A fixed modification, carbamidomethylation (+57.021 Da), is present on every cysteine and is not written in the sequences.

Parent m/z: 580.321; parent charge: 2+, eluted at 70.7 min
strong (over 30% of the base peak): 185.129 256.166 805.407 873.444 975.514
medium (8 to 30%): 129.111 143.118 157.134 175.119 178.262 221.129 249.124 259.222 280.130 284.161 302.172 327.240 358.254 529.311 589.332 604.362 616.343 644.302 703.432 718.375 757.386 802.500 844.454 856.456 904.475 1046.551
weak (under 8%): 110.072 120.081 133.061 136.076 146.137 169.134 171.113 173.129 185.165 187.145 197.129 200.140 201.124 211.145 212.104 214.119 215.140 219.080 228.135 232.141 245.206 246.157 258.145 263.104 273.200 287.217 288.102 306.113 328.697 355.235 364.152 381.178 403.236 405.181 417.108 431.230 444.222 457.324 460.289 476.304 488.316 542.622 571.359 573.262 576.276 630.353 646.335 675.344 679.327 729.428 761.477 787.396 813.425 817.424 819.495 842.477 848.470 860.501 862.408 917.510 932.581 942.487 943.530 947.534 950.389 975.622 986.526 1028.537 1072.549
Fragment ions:
| m/z | ion |
|---|---|
| 175.119 | y1 |
| 246.157 | y2 |
| 460.289 | y4 |
| 589.332 | y5 |
| 718.375 | y6 |
| 805.407 | y7 |
| 904.475 | y8 |
| 975.514 | y9 |
| 1046.551 | y10 |
| 185.129 | b2 |
| 256.166 | b3 |
| 355.235 | b4 |
| 787.396 | y7-H2O |
| 1028.537 | y10-H2O |
| 157.134 | a2 |
| 327.240 | a4 |
| 258.145 | internal AVS |
Assignment: LAAVSEETIAR (0.99)
Monoisotopic mass: 1158.6245 Da | From protein: Probable transcriptional regulator protein, TetR family (RHE_CH00799, Q2KC26) | Precursor neutral mass: 1158.627 Da | Order not shown by the fragments: T8-I9

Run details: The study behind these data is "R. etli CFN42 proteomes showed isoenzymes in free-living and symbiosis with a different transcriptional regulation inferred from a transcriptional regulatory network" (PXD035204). The material is from Rhizobium etli CFN 42. Protease used: trypsin. Instrument: LTQ, HCD.